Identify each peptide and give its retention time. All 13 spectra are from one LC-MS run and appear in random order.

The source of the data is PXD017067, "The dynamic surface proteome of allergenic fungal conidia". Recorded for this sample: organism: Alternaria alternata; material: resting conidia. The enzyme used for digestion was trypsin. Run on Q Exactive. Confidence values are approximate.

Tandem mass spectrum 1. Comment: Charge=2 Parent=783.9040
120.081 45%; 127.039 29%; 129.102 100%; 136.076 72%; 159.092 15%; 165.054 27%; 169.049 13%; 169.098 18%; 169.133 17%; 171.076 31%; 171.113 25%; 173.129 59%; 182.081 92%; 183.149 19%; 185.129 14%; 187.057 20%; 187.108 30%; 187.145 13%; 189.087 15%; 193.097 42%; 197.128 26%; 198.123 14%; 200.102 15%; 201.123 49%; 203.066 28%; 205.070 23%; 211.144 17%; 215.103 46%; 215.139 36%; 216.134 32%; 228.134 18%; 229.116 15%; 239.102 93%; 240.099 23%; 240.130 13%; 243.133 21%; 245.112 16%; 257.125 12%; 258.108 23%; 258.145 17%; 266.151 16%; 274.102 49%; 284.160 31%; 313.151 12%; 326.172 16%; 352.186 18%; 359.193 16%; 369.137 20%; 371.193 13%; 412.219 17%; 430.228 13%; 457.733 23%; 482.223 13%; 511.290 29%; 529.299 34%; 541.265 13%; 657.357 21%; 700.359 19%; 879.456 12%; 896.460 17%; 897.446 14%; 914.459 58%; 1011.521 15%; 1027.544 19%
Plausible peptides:
  VDSKVQQELTSLGY, 99%
Annotated peaks:
239.102	y2
182.081	y1
136.076	imm(Y)
914.459	b8
215.103	b2
529.299	b5
187.108	a2
511.290	b5-H2O
457.733	b8²⁺
657.357	b6
1027.544	b9
352.186	y3
258.145	int SLG
412.219	b4-H2O
359.193	int TSLG
371.193	int QEL
430.228	b4
RT (min): 40.1

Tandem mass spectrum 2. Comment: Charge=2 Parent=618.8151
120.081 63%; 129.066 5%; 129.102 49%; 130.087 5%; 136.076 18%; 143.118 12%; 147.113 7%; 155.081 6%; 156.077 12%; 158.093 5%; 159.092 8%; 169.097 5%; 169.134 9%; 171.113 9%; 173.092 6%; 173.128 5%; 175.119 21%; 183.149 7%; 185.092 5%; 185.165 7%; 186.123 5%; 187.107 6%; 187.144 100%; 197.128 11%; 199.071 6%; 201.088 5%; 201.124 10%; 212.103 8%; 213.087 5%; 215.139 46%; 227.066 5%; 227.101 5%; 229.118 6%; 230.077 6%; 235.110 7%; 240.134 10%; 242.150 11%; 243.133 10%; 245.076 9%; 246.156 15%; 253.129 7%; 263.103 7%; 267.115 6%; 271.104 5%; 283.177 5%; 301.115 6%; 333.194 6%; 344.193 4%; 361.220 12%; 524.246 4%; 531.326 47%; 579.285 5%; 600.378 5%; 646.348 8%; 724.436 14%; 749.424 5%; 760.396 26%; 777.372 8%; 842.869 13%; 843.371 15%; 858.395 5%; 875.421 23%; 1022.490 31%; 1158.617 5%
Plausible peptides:
  TLFDNDGISVR, 99%
Annotated peaks:
187.144	a2
120.081	imm(F)
531.326	y5
215.139	b2
1022.490	y9
760.396	y7
875.421	y8
175.119	y1
361.220	y3
143.118	int GI-CO
197.128	b2-H2O
201.124	int IS
171.113	int GI
646.348	y6
263.103	int FD
230.077	int DN
187.107	int SV
858.395	b8-H2O
158.093	y1-NH3
173.128	int IS-CO
169.097	int SV-H2O
344.193	b3-H2O
RT (min): 35.9

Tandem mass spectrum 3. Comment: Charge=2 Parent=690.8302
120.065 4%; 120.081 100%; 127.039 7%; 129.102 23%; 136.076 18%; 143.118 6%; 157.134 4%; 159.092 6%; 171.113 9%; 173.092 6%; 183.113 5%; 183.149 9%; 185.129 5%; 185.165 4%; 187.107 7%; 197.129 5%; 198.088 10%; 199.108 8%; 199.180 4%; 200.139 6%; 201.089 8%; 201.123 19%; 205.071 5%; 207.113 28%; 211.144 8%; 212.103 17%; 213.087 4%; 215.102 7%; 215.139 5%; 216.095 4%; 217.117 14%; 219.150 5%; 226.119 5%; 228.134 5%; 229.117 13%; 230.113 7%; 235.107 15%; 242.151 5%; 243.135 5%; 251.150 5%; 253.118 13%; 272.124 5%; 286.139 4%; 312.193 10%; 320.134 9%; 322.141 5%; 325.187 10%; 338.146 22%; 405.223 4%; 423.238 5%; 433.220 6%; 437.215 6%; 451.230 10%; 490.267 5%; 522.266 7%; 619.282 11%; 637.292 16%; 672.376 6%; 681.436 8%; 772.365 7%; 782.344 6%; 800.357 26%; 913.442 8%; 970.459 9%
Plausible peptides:
  EAHLADYLGASFS, 90%
Annotated peaks:
120.081	imm(F)
800.357	b7
338.146	b3
136.076	imm(Y)
637.292	b6
235.107	y2-H2O
253.118	y2
619.282	b6-H2O
451.230	b4
171.113	int LG
970.459	b9
320.134	b3-H2O
201.089	b2
913.442	b8
522.266	b5
772.365	a7
782.344	b7-H2O
433.220	b4-H2O
173.092	a2
143.118	int LG-CO
437.215	int HLAD
251.150	int HL
322.141	y3-H2O
185.129	int LA
423.238	a4
242.151	int LGA
157.134	int LA-CO
RT (min): 41.8

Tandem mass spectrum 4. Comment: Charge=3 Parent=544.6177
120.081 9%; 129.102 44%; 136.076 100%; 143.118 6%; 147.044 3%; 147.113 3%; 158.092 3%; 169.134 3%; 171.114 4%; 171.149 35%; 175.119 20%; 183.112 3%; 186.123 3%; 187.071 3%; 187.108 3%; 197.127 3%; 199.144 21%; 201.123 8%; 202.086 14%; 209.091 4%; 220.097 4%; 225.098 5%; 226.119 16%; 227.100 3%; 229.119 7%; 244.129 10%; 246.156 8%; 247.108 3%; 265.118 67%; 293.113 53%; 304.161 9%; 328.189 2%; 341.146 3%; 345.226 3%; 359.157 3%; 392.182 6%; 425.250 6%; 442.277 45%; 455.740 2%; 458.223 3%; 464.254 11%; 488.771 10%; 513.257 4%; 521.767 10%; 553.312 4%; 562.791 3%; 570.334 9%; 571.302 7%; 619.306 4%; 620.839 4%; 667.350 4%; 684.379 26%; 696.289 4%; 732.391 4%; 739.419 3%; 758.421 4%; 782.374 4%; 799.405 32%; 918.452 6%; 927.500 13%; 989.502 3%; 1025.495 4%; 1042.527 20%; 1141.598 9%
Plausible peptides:
  YEVVVDKDNQPVAR, 99%
Annotated peaks:
136.076	imm(Y)
265.118	a2
293.113	b2
442.277	y4
171.149	int VV-CO
799.405	y7
684.379	y6
199.144	int VV
1042.527	y9
175.119	y1
226.119	int QP
927.500	y8
464.254	y8²⁺
244.129	int DK
521.767	y9²⁺
1141.598	y10
570.334	y5
201.123	int EV-CO
246.156	y2
229.119	int EV
571.302	y10²⁺
392.182	b3
425.250	y4-NH3
143.118	int VA-CO
620.839	y11²⁺
171.114	int VA
553.312	y5-NH3
782.374	y7-NH3
667.350	y6-NH3
513.257	y9-NH3²⁺
1025.495	y9-NH3
458.223	int VDKD
345.226	y3
359.157	int DKD
562.791	y10-NH3²⁺
169.134	int PV-CO
197.127	int PV
158.092	y1-NH3
455.740	y8-NH3²⁺
328.189	int EVV
RT (min): 19.6

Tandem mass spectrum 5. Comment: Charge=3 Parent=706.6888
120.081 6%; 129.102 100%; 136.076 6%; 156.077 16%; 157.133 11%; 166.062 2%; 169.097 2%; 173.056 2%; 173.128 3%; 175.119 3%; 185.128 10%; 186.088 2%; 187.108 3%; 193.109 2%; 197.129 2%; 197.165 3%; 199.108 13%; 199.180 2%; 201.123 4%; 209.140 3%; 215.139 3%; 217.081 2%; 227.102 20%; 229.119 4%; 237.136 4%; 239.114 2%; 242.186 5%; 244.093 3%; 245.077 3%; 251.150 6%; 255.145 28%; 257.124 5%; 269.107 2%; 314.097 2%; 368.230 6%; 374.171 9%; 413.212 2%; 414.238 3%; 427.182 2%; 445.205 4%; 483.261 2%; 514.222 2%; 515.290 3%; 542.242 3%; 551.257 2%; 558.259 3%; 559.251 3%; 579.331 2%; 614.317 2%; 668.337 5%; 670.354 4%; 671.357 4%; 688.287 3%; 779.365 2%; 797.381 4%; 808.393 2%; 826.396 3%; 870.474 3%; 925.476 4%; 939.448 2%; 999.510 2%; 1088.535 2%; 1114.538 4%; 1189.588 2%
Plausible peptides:
  IKPEFANETYKEGQDIHV, 99%
Annotated peaks:
255.145	y2
120.081	imm(F)
136.076	imm(Y)
368.230	y3
242.186	b2
668.337	y6
237.136	y2-H2O
797.381	y7
925.476	y8
1189.588	y10
1088.535	y9
779.365	y7-H2O
483.261	y4
RT (min): 26.9

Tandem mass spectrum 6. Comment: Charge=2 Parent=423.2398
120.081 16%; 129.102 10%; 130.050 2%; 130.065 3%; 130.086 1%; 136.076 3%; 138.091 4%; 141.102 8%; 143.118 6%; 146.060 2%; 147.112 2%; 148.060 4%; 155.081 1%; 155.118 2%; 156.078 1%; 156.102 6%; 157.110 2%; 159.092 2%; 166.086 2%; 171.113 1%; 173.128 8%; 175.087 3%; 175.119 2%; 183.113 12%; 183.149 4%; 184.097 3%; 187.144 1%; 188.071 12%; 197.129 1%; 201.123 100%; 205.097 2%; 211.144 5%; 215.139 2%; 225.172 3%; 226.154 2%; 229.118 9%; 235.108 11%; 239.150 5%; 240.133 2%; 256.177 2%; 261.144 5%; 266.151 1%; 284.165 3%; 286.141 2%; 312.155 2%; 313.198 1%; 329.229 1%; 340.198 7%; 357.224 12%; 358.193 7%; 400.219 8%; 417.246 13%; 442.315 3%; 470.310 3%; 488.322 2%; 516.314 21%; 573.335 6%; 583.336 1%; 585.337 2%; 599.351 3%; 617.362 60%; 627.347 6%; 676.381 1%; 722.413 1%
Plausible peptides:
  DLTVRIE, 98%
Annotated peaks:
201.123	a2
617.362	y5
516.314	y4
417.246	y3
357.224	int TVR
229.118	b2
400.219	y3-NH3
261.144	y2
148.060	y1
470.310	int LTVR
284.165	b5-H2O²⁺
599.351	y5-H2O
130.050	y1-H2O
256.177	int VR
312.155	b3-H2O
215.139	int LT
585.337	b5
187.144	int LT-CO
197.129	int LT-H2O
RT (min): 31.3

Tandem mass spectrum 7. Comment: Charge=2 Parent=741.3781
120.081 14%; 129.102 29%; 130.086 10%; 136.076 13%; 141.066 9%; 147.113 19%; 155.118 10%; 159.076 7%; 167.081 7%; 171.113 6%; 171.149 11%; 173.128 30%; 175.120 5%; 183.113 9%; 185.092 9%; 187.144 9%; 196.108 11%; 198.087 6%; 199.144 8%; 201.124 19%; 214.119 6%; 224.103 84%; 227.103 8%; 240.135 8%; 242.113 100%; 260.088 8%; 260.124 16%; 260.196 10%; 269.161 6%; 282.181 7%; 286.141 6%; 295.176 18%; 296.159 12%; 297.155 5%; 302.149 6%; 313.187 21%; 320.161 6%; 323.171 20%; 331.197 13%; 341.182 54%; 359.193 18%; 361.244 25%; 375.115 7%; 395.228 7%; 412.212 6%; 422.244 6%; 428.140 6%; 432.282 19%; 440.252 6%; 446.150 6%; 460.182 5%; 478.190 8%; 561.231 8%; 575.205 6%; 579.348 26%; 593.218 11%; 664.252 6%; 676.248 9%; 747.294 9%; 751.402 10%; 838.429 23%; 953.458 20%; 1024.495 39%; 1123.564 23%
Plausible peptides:
  GTTVVADSGDFATIK, 99%
Annotated peaks:
242.113	b3-H2O
341.182	b4-H2O
1024.495	y10
173.128	int TV-CO
129.102	y1-H2O
579.348	y5
361.244	y3
838.429	y8
1123.564	y11
953.458	y9
147.113	y1
432.282	y4
201.124	int TV
359.193	b4
260.124	b3
120.081	imm(F)
331.197	a4
171.149	int VV-CO
260.196	y2
751.402	y7
130.086	y1-NH3
141.066	b2-H2O
183.113	int TV-H2O
199.144	int VV
260.088	int DSG
159.076	b2
375.115	int DSGD
302.149	int FAT-H2O
320.161	int FAT
171.113	int VA
440.252	b5-H2O
286.141	int VAD
RT (min): 32.6

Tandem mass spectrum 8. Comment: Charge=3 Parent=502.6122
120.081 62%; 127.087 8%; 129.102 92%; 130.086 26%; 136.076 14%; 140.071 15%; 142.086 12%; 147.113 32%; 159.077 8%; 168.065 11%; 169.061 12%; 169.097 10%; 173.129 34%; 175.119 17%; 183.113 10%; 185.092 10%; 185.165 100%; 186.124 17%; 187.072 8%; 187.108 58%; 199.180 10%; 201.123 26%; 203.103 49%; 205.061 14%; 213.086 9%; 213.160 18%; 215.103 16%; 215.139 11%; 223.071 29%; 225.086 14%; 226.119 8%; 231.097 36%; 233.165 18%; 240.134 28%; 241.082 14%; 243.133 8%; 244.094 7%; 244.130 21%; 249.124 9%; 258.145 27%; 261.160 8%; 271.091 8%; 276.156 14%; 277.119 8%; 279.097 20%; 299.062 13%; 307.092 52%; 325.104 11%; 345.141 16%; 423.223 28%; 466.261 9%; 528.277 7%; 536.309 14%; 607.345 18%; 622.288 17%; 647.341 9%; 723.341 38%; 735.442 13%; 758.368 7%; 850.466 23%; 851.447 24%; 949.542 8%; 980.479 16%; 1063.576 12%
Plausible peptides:
  LVTENVDKAIFEK, 99%
Annotated peaks:
185.165	a2
129.102	y1-H2O
120.081	imm(F)
147.113	y1
423.223	y3
258.145	y2-H2O
130.086	y1-NH3
850.466	y7
213.160	b2
607.345	y5
345.141	int TEN
276.156	y2
536.309	y4
735.442	y6
1063.576	y9
647.341	y11²⁺
949.542	y8
RT (min): 30.2

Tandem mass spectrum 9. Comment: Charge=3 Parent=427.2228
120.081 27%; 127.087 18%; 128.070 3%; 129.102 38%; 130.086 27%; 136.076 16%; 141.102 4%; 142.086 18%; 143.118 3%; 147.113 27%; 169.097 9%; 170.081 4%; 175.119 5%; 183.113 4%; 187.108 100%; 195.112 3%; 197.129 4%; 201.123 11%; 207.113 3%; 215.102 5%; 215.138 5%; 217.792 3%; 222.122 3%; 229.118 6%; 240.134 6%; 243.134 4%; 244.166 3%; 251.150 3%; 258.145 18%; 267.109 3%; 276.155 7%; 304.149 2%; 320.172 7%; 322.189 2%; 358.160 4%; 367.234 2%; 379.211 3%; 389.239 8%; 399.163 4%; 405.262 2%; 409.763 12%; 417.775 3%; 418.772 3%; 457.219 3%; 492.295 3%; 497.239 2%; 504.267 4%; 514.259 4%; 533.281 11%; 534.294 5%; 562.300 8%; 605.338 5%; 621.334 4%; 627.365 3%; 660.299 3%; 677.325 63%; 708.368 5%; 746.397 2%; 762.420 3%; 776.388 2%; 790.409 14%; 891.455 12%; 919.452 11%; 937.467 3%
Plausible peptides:
  DVYRIEDLEK, 99%
Annotated peaks:
187.108	a2
129.102	y1-H2O
130.086	y1-NH3
147.113	y1
258.145	y2-H2O
136.076	imm(Y)
533.281	y8²⁺
562.300	int YRIE
389.239	y3
276.155	y2
215.102	b2
514.259	int RIED
358.160	int IED
504.267	y4
776.388	b6
746.397	y6
RT (min): 28.8

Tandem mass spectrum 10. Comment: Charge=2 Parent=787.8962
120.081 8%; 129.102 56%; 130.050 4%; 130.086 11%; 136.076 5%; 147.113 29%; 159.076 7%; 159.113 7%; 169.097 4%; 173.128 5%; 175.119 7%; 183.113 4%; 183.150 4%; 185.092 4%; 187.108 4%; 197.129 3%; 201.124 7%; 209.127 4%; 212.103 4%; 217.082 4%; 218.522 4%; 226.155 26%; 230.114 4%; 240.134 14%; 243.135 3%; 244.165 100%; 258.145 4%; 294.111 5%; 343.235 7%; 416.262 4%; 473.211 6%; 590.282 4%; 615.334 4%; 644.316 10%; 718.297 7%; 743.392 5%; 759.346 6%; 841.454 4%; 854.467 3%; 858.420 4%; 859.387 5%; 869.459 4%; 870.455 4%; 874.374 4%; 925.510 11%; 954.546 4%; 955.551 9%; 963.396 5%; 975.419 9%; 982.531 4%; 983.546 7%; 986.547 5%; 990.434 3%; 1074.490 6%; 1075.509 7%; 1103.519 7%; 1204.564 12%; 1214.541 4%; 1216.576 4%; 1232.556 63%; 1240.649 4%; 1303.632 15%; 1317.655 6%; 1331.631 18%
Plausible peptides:
  GTVTDDNRMLEVPK, 99%
Annotated peaks:
244.165	y2
1232.556	b11
129.102	y1-H2O
147.113	y1
226.155	y2-H2O
1331.631	b12
1303.632	a12
240.134	b3-H2O
1204.564	a11
130.086	y1-NH3
343.235	y3
201.124	int TV
159.076	b2
1103.519	b10
1317.655	y11
173.128	int TV-CO
859.387	b8
986.547	y8
1214.541	b11-H2O
258.145	b3
217.082	int TD
183.113	int TV-H2O
243.135	int LE
990.434	b9
197.129	int VP
RT (min): 23.9

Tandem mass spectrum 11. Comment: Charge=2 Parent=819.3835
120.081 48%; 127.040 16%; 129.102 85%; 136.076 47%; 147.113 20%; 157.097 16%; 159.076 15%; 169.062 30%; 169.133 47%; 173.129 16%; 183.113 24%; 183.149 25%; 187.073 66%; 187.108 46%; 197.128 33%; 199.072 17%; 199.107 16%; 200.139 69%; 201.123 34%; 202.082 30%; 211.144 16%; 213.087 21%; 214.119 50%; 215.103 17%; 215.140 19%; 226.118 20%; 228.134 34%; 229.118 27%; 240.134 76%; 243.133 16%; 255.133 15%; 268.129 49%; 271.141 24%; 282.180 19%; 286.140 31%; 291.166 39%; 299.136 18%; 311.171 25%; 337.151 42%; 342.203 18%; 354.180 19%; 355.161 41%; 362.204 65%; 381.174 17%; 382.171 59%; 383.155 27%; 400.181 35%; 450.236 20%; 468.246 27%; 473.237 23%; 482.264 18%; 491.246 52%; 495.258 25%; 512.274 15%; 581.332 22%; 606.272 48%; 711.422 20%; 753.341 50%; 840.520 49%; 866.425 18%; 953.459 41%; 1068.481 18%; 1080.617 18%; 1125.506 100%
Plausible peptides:
  EGVNIGDSLFDEAGSK, 99%
Annotated peaks:
1125.506	y11
129.102	y1-H2O
200.139	int NI-CO
187.073	b2
362.204	y4
382.171	b4-H2O
491.246	y5
214.119	int VN
753.341	y7
268.129	b3-H2O
120.081	imm(F)
606.272	y6
953.459	y9
291.166	y3
400.181	b4
228.134	int NI
201.123	int SL
286.140	b3
169.062	b2-H2O
383.155	b4-NH3
495.258	b5-H2O
183.113	int SL-H2O
271.141	int GVN
473.237	y5-H2O
147.113	y1
866.425	y8
1068.481	y10
173.129	int SL-CO
157.097	int GV
159.076	a2
RT (min): 40.3

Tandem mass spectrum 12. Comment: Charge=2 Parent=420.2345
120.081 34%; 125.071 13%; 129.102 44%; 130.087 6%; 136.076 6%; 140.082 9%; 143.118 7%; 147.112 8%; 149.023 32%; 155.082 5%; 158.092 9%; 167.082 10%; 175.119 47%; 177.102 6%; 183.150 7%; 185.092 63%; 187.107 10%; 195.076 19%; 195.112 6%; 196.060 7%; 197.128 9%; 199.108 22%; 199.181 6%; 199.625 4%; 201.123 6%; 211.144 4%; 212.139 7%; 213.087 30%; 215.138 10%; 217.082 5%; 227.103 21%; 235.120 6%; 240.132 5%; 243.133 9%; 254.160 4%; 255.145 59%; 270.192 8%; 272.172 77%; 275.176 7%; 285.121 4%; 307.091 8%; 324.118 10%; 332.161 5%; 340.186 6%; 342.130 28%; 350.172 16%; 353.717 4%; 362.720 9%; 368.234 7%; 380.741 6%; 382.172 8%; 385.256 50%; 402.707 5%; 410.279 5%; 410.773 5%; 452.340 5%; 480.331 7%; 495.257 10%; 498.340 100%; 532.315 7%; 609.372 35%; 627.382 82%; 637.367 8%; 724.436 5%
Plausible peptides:
  DPELLPR, 99%
Annotated peaks:
498.340	y4
627.382	y5
272.172	y2
185.092	a2
255.145	y2-NH3
385.256	y3
175.119	y1
609.372	y5-H2O
213.087	b2
342.130	b3
199.108	int PE-CO
227.103	int PE
195.076	b2-H2O
324.118	b3-H2O
215.138	int EL-CO
158.092	y1-NH3
243.133	int EL
362.720	y6²⁺
368.234	y3-NH3
183.150	int LP-CO
480.331	y4-H2O
340.186	int PEL
724.436	y6
211.144	int LP
353.717	y6-H2O²⁺
254.160	y2-H2O
RT (min): 27.1

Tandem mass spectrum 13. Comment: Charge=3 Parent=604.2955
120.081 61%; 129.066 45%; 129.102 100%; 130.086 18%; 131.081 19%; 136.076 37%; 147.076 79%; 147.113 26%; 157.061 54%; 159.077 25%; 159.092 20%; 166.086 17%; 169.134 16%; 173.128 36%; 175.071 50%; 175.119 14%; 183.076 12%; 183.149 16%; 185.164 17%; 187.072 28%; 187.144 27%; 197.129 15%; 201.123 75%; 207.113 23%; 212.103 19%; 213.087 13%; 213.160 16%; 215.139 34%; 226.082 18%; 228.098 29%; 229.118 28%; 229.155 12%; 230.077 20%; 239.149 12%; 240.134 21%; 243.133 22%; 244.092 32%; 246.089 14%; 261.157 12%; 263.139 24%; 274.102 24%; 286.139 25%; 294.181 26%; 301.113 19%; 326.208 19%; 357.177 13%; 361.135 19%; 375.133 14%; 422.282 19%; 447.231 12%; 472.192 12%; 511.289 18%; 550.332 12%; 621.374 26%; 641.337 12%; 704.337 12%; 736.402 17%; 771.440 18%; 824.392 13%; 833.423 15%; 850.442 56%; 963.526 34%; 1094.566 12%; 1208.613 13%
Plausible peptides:
  SSADIENMINDAQKFK, 99%
Annotated peaks:
129.102	y1-H2O
147.076	a2
120.081	imm(F)
850.442	y7
157.061	b2-H2O
175.071	b2
963.526	y8
228.098	b3-H2O
294.181	y2
621.374	y5
147.113	y1
274.102	int SAD
301.113	int NDA
361.135	b4
130.086	y1-NH3
736.402	y6
833.423	y7-NH3
375.133	int ENM
1208.613	y10
357.177	int IEN
1094.566	y9
550.332	y4
RT (min): 38.2